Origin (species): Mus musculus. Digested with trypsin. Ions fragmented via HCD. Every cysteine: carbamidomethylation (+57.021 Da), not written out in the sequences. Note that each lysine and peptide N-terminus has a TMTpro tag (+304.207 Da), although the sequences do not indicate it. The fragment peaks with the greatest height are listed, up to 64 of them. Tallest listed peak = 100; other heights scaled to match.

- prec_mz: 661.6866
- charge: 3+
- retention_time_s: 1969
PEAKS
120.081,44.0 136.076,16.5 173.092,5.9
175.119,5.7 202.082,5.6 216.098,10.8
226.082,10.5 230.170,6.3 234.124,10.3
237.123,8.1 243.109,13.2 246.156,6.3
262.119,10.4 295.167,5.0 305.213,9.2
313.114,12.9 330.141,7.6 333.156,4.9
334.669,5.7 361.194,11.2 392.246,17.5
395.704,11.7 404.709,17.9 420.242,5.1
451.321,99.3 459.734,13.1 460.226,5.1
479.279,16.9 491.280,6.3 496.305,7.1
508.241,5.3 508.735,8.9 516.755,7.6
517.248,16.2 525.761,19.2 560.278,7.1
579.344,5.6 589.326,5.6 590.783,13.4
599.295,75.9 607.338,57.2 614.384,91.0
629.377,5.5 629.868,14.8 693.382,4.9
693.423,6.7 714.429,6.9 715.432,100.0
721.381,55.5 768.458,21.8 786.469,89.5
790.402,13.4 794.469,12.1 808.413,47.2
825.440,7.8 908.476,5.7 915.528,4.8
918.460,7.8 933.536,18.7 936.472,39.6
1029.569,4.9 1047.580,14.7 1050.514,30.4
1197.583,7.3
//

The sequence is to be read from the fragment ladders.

For precursor m/z 661.6866 and charge 3+: neutral mass 1982.038 Da.

In the y series, reading runs from the C-terminus and begins at water plus a proton (19.018):
y1 451.321: +432.303 = K(+304.21)
y2 614.384: +163.063 = Y
y3 715.432: +101.048 = T
y4 786.469: +71.037 = A
y5 933.536: +147.067 = F
y6 1047.580: +114.044 = N
Interval from the last y ion to the full peptide (MH+): 935.47 = a stretch of undetermined residues

The b ladder begins at 1.007 (a proton) and is read from the N-terminus:
b1 392.246: +391.239 = S with the terminal +304.21
b2 479.279: +87.033 = S
b3 607.338: +128.059 = Q
b4 721.381: +114.043 = N
b5 808.413: +87.032 = S
b6 936.472: +128.059 = Q
b7 1050.514: +114.042 = N
b8 1197.583: +147.069 = F

Peptide matched to the spectrum: SSQNSQNFATYK, computed mass 1982.035 Da.

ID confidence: near certain
Fragment annotation: 451.321: y1, 614.384: y2, 715.432: y3, 786.469: y4, 933.536: y5, 1047.580: y6, 392.246: b1, 479.279: b2, 607.338: b3, 721.381: b4, 808.413: b5, 936.472: b6, 1050.514: b7, 1197.583: b8, 768.458: y4-H2O, 915.528: y5-H2O, 1029.569: y6-H2O, 589.326: b3-H2O, 790.402: b5-H2O, 918.460: b6-H2O, 579.344: a3, 693.382: a4, 908.476: a6, 173.092: int AT, 202.082: int NS, 216.098: int SQ, 234.124: int NF-CO, 243.109: int QN, 262.119: int NF, 330.141: int SQN, 333.156: int NFA, 120.081: immonium F, 136.076: immonium Y, 305.213: tag ion